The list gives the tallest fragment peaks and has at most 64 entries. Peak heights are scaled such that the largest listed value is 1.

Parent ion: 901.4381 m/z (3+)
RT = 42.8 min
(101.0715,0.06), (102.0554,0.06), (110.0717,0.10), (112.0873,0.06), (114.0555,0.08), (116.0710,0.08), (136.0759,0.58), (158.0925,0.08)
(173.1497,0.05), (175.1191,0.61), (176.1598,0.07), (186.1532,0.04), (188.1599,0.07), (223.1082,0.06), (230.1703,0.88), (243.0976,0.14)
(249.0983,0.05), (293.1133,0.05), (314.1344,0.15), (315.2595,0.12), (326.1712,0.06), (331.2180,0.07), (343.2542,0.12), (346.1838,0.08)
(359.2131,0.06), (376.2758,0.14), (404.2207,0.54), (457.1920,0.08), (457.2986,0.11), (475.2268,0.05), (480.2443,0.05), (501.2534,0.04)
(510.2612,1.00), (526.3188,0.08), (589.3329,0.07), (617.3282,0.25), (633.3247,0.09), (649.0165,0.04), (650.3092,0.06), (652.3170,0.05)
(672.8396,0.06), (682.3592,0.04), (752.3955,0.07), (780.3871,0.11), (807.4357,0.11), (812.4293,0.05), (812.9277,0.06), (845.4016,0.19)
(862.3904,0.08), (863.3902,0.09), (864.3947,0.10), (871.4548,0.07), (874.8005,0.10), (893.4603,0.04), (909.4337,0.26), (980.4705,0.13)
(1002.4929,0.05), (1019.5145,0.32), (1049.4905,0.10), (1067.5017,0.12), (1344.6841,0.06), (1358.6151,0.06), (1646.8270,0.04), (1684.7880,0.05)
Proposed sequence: (+229.16)-INC(+57.02)YEASYQPLDPDK(+229.16)C(+57.02)DR (high, 99%)
PTMs: a TMT 6/10/11-plex tag on the N-terminus, carbamidomethylation on C3, a TMT 6/10/11-plex tag on K15 and carbamidomethylation on C16; Chemical formula: C110[13C]8H182N28[15N]2O38S2; Theoretical neutral mass: 2701.2882 Da; Mass error: +1.6 ppm; Explained intensity: 73%; Bonds covered: 11 of 17; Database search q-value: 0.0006; Precursor neutral mass: 2701.292 Da; Residues whose order the peaks leave open: Y8-Q9, P10-D12, P13-D14, K15-D17
Assignments:
101.0715 → immonium Q
102.0554 → immonium E
112.0873 → immonium R-NH3
136.0759 → immonium Y
158.0925 → y1-NH3
175.1191 → y1
230.1703 → intact tag
293.1133 → int YE
315.2595 → a1
326.1712 → int PLD
343.2542 → b1
404.2207 → y4^2
457.2986 → b2
501.2534 → y6-H2O^2
510.2612 → y6^2
589.3329 → a3
617.3282 → b3
633.3247 → int DK(+229.16)C(+57.02)
672.8396 → y9^2
752.3955 → a4
780.3871 → b4
807.4357 → y4
845.4016 → int PDK(+229.16)C(+57.02)D
909.4337 → b5
980.4705 → b6
1002.4929 → y6-NH3
1019.5145 → y6
1049.4905 → b7-H2O
1067.5017 → b7
1344.6841 → y9
1358.6151 → b9

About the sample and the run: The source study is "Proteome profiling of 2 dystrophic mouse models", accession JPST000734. The sample is from Mus musculus. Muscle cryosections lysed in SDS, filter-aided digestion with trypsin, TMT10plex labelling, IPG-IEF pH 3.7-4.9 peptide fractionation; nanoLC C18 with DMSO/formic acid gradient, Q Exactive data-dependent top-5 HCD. Peptides were generated by digestion with trypsin. Instrument: Q Exactive, HCD.